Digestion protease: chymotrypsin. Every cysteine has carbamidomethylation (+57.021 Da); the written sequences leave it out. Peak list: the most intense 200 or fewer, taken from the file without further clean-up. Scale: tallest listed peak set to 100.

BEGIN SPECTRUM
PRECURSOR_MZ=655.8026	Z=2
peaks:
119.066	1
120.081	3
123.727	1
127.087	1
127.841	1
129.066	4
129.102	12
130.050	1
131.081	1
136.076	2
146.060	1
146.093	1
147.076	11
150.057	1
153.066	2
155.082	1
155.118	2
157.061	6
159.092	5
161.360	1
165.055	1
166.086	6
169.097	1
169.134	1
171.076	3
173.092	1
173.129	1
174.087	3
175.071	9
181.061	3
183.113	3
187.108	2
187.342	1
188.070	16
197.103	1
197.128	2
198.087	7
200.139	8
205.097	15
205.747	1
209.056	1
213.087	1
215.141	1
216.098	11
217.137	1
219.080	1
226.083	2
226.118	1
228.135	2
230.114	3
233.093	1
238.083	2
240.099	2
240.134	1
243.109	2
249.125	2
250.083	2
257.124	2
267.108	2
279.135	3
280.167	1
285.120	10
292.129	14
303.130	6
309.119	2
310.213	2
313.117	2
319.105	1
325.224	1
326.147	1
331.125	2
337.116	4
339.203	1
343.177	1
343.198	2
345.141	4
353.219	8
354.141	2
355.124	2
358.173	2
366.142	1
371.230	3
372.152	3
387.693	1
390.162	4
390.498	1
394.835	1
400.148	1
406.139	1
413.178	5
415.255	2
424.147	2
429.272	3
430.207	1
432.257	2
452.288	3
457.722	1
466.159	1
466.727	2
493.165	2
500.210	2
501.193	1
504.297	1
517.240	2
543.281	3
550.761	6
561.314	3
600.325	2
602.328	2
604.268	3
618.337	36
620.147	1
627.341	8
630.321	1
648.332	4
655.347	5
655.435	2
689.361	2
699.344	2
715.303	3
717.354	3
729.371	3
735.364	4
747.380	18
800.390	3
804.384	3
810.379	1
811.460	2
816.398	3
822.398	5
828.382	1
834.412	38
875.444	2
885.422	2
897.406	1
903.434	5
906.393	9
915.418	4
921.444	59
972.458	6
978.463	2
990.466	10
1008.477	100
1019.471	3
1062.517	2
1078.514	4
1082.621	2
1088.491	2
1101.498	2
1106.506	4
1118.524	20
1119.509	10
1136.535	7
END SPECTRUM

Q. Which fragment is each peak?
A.
205.097  y1+
292.129  y2+
561.314  y4+
618.337  y5+
747.380  y6+
834.412  y7+
921.444  y8+
1008.477  y9+
1136.535  y10+
175.071  b2+
303.130  b3+
390.162  b4+
906.393  b9+
1019.471  b10+
1106.506  b11+
600.325  y5-H2O+
729.371  y6-H2O+
816.398  y7-H2O+
903.434  y8-H2O+
990.466  y9-H2O+
1118.524  y10-H2O+
1119.509  y10-NH3+
157.061  b2-H2O+
285.120  b3-H2O+
372.152  b4-H2O+
1088.491  b11-H2O+
147.076  a2+
1078.514  a11+
198.087  SQ-H2O internal
216.098  SQ internal
430.207  SEGR internal
159.092  Imm-W

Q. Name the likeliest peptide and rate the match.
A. {"SSQSSSEGRISW": 0.99}

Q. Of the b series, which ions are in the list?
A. b2, b3, b4, b9, b10 and b11.